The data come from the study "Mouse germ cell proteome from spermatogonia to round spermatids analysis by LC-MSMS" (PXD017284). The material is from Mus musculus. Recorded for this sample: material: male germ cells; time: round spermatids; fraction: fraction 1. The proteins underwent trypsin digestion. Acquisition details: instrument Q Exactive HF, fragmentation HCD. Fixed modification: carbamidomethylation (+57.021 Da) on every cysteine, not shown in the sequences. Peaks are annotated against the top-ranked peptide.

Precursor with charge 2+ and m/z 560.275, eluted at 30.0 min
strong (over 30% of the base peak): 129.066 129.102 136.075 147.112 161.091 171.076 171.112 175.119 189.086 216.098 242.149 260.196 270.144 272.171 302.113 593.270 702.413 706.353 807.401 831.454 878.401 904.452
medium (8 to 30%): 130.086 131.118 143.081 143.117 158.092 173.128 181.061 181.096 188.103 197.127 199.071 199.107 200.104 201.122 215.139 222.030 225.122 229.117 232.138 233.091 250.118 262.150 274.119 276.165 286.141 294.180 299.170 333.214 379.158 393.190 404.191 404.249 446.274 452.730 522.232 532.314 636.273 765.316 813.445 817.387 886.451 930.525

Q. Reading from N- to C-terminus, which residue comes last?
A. Arginine (R)

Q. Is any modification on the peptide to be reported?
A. Nope.

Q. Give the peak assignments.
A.
| m/z | ion |
|---|---|
| 175.12 | y1 |
| 393.19 | y3 |
| 522.23 | y4 |
| 593.27 | y5 |
| 706.35 | y6 |
| 807.40 | y7 |
| 904.45 | y8 |
| 452.73 | y8(2+) |
| 216.10 | b2 |
| 158.09 | y1-NH3 |
| 886.45 | y8-H2O |
| 199.07 | b2-NH3 |
| 188.10 | a2 |

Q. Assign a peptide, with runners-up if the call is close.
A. {"TNPTLAESMR": "99%"}